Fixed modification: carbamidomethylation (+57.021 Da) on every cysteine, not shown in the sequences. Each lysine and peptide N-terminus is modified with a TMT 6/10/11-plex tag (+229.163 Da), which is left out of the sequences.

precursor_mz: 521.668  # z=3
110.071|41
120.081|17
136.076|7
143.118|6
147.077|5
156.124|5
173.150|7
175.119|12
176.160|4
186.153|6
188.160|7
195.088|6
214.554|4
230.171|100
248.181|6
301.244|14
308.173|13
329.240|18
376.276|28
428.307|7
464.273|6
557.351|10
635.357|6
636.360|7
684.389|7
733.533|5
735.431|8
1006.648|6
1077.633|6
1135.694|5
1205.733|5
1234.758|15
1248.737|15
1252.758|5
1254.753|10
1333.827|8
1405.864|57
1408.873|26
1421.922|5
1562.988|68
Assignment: VVELCKK
Probability: 0.99
Mods: only the fixed ones | Chemical formula: C62[13C]12H130N13[15N]3O17S | Calculated mass: 1561.9834 Da | Cleavages seen: 5 of 6 | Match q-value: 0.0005 | Taxon: Homo sapiens | Order not fixed by the main ion series: L4-C5
Peaks accounted for:
whole tag	230.17
prec	1562.99
y1	376.28
b1	329.24
y6	1234.76
a1	301.24
b3	557.35
b2	428.31
y4	1006.65
y5	1135.69
y2	733.53

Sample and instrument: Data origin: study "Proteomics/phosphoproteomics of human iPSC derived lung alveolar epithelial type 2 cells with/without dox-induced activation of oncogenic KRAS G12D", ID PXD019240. The specimen is from Homo sapiens. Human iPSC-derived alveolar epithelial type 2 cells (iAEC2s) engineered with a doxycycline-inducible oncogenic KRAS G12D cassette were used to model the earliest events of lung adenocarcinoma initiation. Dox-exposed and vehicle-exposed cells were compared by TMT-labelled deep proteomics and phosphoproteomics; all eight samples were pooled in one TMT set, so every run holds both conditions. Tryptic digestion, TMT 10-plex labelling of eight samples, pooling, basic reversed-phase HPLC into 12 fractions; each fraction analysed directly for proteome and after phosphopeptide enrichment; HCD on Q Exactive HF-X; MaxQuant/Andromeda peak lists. Sample conditions: strain: iPSC line with NKX2-1 GFP and SFTPC tdTomato reporters; material: iPSC-derived alveolar epithelial type 2 cells; genotype: doxycycline-inducible KRAS G12D in AAVS1; extract: whole proteome; tmt mix: doxycycline vs vehicle. The peptides result from digestion with trypsin. Spectrometer: Q Exactive HF-X. These are deconvoluted peaks, so an ion of higher charge, the precursor included, can appear at its 1+ m/z.